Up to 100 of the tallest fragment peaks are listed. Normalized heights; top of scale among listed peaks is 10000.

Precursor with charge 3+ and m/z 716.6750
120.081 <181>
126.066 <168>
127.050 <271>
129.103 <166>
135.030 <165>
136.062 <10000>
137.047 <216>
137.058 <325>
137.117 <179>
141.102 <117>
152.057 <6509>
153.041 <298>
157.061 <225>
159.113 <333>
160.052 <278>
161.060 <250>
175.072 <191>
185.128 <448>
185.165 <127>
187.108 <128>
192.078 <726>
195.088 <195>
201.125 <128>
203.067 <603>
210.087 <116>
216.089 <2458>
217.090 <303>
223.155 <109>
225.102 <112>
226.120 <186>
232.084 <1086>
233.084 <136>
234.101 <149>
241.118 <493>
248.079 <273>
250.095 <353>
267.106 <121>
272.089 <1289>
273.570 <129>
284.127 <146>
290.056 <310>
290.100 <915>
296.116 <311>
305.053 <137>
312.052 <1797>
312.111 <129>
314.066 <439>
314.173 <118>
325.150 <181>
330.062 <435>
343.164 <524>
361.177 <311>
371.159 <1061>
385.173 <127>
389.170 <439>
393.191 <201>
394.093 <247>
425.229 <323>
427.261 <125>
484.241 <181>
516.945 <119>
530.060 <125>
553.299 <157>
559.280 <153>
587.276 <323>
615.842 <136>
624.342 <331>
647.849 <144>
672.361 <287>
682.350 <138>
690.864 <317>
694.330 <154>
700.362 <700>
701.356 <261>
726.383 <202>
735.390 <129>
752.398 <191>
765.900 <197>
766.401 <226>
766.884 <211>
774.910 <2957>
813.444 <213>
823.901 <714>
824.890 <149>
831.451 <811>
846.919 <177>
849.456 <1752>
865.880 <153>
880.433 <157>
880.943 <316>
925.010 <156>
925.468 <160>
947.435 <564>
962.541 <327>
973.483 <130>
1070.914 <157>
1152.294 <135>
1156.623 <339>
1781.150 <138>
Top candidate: SDSVLPASHGHLPQAGS[Phospho]LER[Label:13C(6)15N(4)]
Match confidence: secure, 99%
Chemical formula: C81[13C]6H141N24[15N]4O33P
Monoisotopic mass: 2147.0036 Da
Mass error: -0.2 ppm
Intensity explained: 30%
Backbone bonds with an ion: 8 of 19
Protein match: Misshapen-like kinase 1 (MINK1, Q8N4C8)
Neutral mass: 2147.003 Da
Fragment annotation:
| m/z | ion |
|---|---|
| 774.910 | y(15)-H3PO4²⁺ |
| 849.456 | y(8)-H3PO4 |
| 272.089 | b(3)-H2O |
| 371.159 | b(4)-H2O |
| 290.100 | b(3) |
| 831.451 | y(16)-H3PO4²⁺ |
| 823.901 | y(15)²⁺ |
| 203.067 | b(2) |
| 947.435 | y(8) |
| 185.128 | y(1) |
| 389.170 | b(4) |
| 1156.623 | y(11)-H3PO4 |
| 624.342 | y(6)-H3PO4 |
| 962.541 | y(9)-H3PO4 |
| 425.229 | y(8)-H3PO4²⁺ |
| 587.276 | internal-PASHGH |
| 690.864 | y(13)-H3PO4²⁺ |
| 880.943 | y(16)²⁺+i |
| 361.177 | a(4) |
| 726.383 | y(14)-H3PO4²⁺ |
| 393.191 | internal-PASH |
| 175.072 | a(2) |
| 752.398 | y(7)-H3PO4 |
| 484.241 | b(5)-H2O |
| 553.299 | y(5)-H3PO4 |
| 880.433 | y(16)²⁺ |
| 973.483 | y(18)²⁺ |
| 427.261 | y(3) |
| 314.173 | y(2) |

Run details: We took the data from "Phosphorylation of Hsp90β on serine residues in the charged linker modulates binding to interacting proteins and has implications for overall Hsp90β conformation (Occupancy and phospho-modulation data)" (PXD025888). The sample comes from Homo sapiens. Source instrument: Orbitrap Fusion.